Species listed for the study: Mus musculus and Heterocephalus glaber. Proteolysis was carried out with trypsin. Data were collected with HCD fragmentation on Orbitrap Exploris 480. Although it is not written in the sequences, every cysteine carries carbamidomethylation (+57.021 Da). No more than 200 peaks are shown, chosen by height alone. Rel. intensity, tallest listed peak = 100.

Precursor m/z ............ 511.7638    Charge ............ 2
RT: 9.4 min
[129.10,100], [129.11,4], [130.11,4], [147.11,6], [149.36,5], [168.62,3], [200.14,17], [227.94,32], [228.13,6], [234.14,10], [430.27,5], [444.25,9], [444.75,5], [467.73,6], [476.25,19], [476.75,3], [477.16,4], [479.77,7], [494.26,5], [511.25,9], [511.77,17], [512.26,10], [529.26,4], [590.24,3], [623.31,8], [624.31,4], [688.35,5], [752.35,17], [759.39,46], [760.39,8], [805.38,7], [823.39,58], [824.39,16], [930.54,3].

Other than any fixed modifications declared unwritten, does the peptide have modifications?
Yes - oxidation on M6.

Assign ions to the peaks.
y1 (147.11), y2 (234.14), y5 (623.31), y6 (752.35), y7 (823.39), y8^2 (476.25), b2 (200.14), b5 (529.26), y1-18 (129.10), y4-64 (430.27), y6-64 (688.35), y7-64 (759.39), y7-18 (805.38), y8-64^2 (444.25), y8-17^2 (467.73), precursor-64^2 (479.77), precursor^2 (511.77), y1-18+i (130.11), y8-64^2+i (444.75), y8^2+i (476.75), precursor^2+i (512.26), y7-64+i (760.39), y7+i (824.39)

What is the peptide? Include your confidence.
AKAEEM[Oxidation]LSK
ID confidence: very high

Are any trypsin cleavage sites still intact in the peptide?
missed=1; after K2.